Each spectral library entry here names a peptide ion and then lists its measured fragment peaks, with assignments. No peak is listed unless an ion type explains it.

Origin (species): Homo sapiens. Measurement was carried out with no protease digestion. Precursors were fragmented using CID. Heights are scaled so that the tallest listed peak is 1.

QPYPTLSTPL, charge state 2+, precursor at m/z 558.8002
```text
    m/z = 229.154; abundance = 0.55; label = y2
    m/z = 330.202; abundance = 0.06; label = y3
    m/z = 389.181; abundance = 0.03; label = b3
    m/z = 417.233; abundance = 0.03; label = y4
    m/z = 530.318; abundance = 0.03; label = y5
    m/z = 587.282; abundance = 0.05; label = b5
    m/z = 683.337; abundance = 0.01; label = b6-NH3
    m/z = 700.366; abundance = 0.06; label = b6
    m/z = 728.417; abundance = 0.05; label = y7
    m/z = 787.397; abundance = 0.08; label = b7
    m/z = 870.430; abundance = 0.08; label = b8-H2O
    m/z = 888.445; abundance = 1.00; label = b8
```
Reliability: very high, 99%

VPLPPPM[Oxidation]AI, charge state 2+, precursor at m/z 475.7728
```text
    m/z = 203.139; abundance = 0.23; label = y2
    m/z = 310.212; abundance = 0.35; label = b3
    m/z = 407.262; abundance = 0.08; label = b4
    m/z = 443.772; abundance = 0.10; label = prec-CH4SO 2+
    m/z = 447.228; abundance = 0.15; label = y4
    m/z = 504.317; abundance = 0.14; label = b5
    m/z = 544.280; abundance = 0.07; label = y5
    m/z = 641.332; abundance = 0.68; label = y6
    m/z = 748.406; abundance = 0.68; label = b7
    m/z = 819.442; abundance = 1.00; label = b8
```
Reliability: very high, 99%